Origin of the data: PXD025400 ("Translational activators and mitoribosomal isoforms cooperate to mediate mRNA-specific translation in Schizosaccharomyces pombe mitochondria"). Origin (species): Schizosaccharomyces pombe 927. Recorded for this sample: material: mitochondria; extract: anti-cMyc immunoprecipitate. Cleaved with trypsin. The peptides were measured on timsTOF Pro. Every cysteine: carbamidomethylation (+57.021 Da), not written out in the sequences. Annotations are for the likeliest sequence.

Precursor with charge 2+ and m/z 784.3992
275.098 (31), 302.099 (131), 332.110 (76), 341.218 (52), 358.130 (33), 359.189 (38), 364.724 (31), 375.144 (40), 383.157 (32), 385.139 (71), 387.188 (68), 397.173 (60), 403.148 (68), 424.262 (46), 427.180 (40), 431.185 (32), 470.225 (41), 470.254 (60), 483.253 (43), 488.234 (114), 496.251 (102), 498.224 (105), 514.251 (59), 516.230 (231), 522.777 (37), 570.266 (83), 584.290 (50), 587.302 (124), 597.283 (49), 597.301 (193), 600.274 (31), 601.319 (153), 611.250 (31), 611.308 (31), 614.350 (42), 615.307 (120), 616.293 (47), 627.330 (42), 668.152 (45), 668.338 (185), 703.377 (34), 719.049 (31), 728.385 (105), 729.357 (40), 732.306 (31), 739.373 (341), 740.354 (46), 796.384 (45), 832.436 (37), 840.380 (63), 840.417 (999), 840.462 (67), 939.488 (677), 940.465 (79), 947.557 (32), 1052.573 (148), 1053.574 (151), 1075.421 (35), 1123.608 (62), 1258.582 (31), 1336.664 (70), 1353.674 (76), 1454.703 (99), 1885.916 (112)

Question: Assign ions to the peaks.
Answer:
496.25  y4
597.30  y5 +T
668.34  y6 +A
739.37  y7 +A
840.42  y8 +T
939.49  y9 +V
470.25  y9++
1052.57  y10 +L
1123.61  y11 +A
1353.67  y13 +DD
1454.70  y14 +T
516.23  b5
728.39  b7 +LV
427.18  b4-H2O
498.22  b5-H2O
611.31  b6-H2O
488.23  a5
302.10  internal-DDA
332.11  internal-TDD
403.15  internal-TDDA
1053.57  y10 iso1

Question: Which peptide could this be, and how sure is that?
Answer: ITDDALVTAATYSAR (very high)

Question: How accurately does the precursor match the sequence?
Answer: Error in ppm: -3.3 (calculated m/z 784.4018).

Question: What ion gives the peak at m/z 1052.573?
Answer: The ion observed at m/z 1052.573 is y10. It represents the last 10 residues (LVTAATYSAR), charge 1+.

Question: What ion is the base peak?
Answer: m/z 840.417 is identified as y8, representing the last 8 residues (TAATYSAR), charge 1+.

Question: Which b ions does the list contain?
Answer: b5 and b7.